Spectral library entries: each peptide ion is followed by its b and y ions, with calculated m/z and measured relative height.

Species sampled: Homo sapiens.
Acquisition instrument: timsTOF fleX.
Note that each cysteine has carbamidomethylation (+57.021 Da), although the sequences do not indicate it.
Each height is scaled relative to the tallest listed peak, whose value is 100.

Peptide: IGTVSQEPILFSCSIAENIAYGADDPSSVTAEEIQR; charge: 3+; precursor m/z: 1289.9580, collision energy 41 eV
303.178   46 y2
416.262   100 y3
516.770   9 y9^2
545.304   54 y4
608.812   46 y11^2
674.347   32 y5
715.362   42 b7
745.384   40 y6
759.358   46 y14^2
787.868   51 y15^2
846.432   41 y7
869.400   62 y16^2
904.919   59 y17^2
925.499   36 b9
945.500   40 y8
961.461   76 y18^2
1018.482   51 y19^2
1032.532   11 y9
1038.583   11 b10
1118.522   28 y21^2
1185.651   61 b11
1216.617   57 y11
1272.683   56 b12
1331.644   9 y12
1342.111   38 y25^2
1415.645   65 y26^2
1432.714   10 b13
1446.671   19 y13
1517.708   67 y14
1574.729   19 y15

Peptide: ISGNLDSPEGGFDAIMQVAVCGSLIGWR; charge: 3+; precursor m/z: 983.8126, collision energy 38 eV
524.274   89 y9^2
531.304   100 y4
600.299   87 b6
644.388   25 y5
731.420   75 y6
788.441   14 y7
948.472   48 y8
1047.540   48 y9
1175.570   46 y22^2
1345.704   57 y12

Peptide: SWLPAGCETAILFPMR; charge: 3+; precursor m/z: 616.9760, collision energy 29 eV
387.203   20 b3
484.255   36 b4
550.281   100 y4
663.365   53 y5
776.449   42 y6
847.486   44 y7
1077.576   64 y9
1294.628   83 y11

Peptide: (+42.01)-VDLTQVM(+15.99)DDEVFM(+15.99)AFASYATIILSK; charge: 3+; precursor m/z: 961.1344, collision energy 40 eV
347.229   42 y3
370.197   56 b3
460.313   86 y4
471.245   59 b4
573.397   8 y5
599.304   29 b5
674.445   30 y6
698.372   100 b6
716.381   37 y13^2
745.482   53 y7
789.915   62 y14^2
845.407   33 b7
908.545   39 y8
995.577   41 y9
1066.614   9 y10
1092.516   46 y19^2
1142.050   55 y20^2
1204.504   9 b10
1206.079   44 y21^2
1213.683   7 y11
1256.603   20 y22^2
1284.720   7 y12

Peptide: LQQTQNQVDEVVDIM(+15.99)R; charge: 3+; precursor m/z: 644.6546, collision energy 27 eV
370.208   21 b3
435.238   73 y3
471.256   42 b4
550.265   39 y4
599.315   29 b5
649.334   100 y5
713.358   19 b6
748.402   54 y6
841.416   56 b7
877.445   44 y7
940.485   9 b8
992.472   32 y8
1091.540   75 y9
1184.554   38 b10
1283.623   42 b11

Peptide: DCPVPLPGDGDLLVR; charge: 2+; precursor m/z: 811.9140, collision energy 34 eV
276.065   59 b2
373.118   66 b3
472.186   100 b4
682.323   42 b6
941.505   53 y9
1151.642   66 y11

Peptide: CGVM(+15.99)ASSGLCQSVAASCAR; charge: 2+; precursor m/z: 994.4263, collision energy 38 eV
493.219   68 y4
535.200   97 b5
564.256   14 y5
635.293   66 y6
709.264   75 b7
734.361   100 y7
821.393   60 y8
879.370   35 b9
949.452   29 y9
1039.401   15 b10
1109.483   52 y10
1167.459   63 b11
1254.491   49 b12
1366.620   65 y13
1424.597   48 b14
1453.652   69 y14
1582.666   29 b16

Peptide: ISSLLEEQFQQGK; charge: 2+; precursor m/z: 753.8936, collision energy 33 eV
332.193   28 y3
401.239   46 b4
460.251   28 y4
514.324   34 b5
607.320   74 y5
643.366   44 b6
735.378   85 y6
772.409   27 b7
864.421   100 y7
900.467   11 b8
993.464   51 y8
1047.536   11 b9
1106.548   42 y9
1175.594   12 b10
1219.632   24 y10
1303.653   18 b11
1306.664   16 y11
1393.696   6 y12

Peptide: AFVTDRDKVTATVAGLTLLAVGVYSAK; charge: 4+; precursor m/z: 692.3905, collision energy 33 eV
468.245   21 y4
567.314   84 y5
624.335   100 y6
653.344   31 b12^2
723.404   63 y7
738.396   70 b14^2
794.441   86 y8
907.525   52 y9
930.515   100 b18^2
1022.576   31 b20^2
1121.656   28 y11

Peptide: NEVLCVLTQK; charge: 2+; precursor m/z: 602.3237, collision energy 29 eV
244.093   64 b2
343.161   30 b3
376.219   57 y3
456.245   61 b4
489.303   31 y4
588.372   18 y5
616.276   51 b5
715.344   42 b6
748.402   42 y6
828.428   8 b7
861.486   100 y7
960.555   59 y8

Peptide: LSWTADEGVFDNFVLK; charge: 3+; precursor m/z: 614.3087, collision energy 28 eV
441.740   64 y7^2
488.250   25 b4
491.274   49 y8^2
620.377   41 y5
674.314   63 b6
735.404   100 y6
803.357   6 b7
860.378   20 b8
882.472   60 y7
959.447   49 b9
981.540   33 y8
1038.562   23 y9
1335.585   6 b12